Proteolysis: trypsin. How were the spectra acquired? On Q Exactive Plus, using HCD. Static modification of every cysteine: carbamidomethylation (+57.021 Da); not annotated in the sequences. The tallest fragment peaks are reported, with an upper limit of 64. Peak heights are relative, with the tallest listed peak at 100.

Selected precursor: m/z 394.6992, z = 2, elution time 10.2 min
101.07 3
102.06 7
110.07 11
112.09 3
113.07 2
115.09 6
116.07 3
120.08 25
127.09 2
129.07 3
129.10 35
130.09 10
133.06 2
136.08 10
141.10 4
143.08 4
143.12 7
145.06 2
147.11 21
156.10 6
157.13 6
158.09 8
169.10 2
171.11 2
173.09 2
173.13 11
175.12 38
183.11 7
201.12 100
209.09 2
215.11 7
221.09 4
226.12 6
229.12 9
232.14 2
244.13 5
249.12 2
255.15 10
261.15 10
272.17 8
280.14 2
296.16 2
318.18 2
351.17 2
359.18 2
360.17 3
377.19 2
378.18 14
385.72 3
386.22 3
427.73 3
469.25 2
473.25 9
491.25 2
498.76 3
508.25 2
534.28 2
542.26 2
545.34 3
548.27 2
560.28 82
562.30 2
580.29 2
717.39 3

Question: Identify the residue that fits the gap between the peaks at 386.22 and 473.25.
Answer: Measured gap 87.03 versus residue mass 87.03: a match to serine (S).

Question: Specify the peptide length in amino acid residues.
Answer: Its length is 7 residues.

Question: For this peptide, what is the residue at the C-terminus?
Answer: Arginine, R.

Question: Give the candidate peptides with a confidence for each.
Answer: DISSNPR (0.98)

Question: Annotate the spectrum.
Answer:
ion	m/z
y1	175.12
y2	272.17
y3	386.22
y4	473.25
y5	560.28
b2	229.12
y1-NH3	158.09
y2-NH3	255.15
y5-H2O	542.26
a2	201.12
imm(R-NH3)	112.09

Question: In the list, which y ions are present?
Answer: y1, y2, y3, y4 and y5.